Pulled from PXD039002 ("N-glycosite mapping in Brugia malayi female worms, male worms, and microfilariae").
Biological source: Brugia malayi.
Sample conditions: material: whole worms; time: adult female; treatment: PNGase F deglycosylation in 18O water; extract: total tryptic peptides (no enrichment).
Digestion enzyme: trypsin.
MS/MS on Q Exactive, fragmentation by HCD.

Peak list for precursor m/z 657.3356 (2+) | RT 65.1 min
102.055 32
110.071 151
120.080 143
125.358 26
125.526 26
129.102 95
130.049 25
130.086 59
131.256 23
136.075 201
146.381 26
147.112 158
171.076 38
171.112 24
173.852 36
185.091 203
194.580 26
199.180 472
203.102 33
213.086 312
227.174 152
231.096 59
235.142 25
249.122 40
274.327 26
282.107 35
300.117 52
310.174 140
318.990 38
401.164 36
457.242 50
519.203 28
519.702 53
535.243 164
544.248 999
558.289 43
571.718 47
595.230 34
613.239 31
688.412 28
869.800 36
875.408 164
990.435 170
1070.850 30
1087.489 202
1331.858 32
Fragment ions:
147.11 y1 +K
310.17 y2 +Y
457.24 y3 +F
558.29 y4 +T
875.41 y7 +STE
990.44 y8 +D
1087.49 y9 +P
544.25 y9^2
227.17 b2 +LL
129.10 y1-H2O
130.09 y1-NH3
535.24 y9-H2O^2
199.18 a2
185.09 internal PD-CO
203.10 internal TE-CO
213.09 internal PD
231.10 internal TE
249.12 internal TF
282.11 internal PDS-H2O
300.12 internal PDS
401.16 internal PDST
102.06 imm(E)
120.08 imm(F)
136.08 imm(Y)
Sequences that fit: {"LLPDSTETFYK": 0.99}
Elemental formula: C61H92N12O20
Calculated monoisotopic mass: 1312.6551 Da
Error: +1.2 ppm
Explained intensity: 83%
Cleavages seen: 7 of 10
Neutral mass: 1312.657 Da